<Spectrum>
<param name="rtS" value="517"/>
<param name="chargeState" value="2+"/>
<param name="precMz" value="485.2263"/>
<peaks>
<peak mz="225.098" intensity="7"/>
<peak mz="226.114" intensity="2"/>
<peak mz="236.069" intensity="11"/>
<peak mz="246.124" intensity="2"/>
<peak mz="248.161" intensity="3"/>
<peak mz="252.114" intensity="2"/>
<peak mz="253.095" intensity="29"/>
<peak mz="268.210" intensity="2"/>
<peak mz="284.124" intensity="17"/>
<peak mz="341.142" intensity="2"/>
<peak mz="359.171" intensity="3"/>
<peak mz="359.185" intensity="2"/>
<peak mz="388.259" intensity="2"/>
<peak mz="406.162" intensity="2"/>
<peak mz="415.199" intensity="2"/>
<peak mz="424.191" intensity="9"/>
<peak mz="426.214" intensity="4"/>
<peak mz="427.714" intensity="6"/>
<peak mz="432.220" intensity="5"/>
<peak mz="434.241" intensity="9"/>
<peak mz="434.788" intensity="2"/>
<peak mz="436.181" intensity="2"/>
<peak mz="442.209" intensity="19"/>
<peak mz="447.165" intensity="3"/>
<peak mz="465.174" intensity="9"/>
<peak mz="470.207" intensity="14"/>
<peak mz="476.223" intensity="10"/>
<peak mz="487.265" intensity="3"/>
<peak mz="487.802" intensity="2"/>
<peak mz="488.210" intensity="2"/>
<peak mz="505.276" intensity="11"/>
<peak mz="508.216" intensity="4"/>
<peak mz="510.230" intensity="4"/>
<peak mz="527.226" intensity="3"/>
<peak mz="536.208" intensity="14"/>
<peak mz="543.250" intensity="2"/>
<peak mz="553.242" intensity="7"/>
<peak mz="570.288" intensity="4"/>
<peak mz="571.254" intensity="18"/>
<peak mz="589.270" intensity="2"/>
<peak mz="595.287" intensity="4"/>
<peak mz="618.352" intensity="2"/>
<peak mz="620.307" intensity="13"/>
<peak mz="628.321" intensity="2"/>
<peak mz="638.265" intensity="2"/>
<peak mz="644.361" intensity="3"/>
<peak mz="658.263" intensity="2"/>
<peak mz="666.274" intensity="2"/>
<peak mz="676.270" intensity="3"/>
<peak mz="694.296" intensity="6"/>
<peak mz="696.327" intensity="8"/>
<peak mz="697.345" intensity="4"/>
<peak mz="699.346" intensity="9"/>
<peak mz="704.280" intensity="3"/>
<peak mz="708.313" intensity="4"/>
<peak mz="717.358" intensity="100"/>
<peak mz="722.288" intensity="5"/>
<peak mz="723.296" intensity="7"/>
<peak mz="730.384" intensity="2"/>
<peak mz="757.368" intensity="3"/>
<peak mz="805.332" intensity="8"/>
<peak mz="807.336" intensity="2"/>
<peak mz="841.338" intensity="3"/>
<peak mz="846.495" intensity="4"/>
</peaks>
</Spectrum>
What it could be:
- DHPDAWTK	99%
Modified residues: none
Chemical formula: C43H60N12O14
Calculated monoisotopic mass: 968.4352 Da
Error: +2.9 ppm
Explained intensity: 67%
Bond coverage: 6 of 7
Neutral mass: 968.438 Da
Ion assignments: 225.098 [a2], 248.161 [y2], 253.095 [b2], 284.124 [int(PDA)], 359.171 [int(AWT)], 359.185 [y6^2], 427.714 [y7^2], 434.241 [y3], 447.165 [b4-H2O], 465.174 [b4], 470.207 [int(PDAW)], 476.223 [prec-H2O^2], 487.265 [y4-H2O], 505.276 [y4], 508.216 [a5], 536.208 [b5], 571.254 [int(PDAWT)], 620.307 [y5], 694.296 [a6], 699.346 [y6-H2O], 704.280 [b6-H2O], 717.358 [y6], 722.288 [b6], 805.332 [b7-H2O]

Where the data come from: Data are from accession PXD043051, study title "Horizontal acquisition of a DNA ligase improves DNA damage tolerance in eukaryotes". Sample origin: Adineta vaga. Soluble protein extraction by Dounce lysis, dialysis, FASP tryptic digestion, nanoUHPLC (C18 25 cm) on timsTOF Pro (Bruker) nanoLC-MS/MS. Experimental condition: material: whole animal soluble protein extract. Proteins were digested with trypsin. Recorded on timsTOF Pro.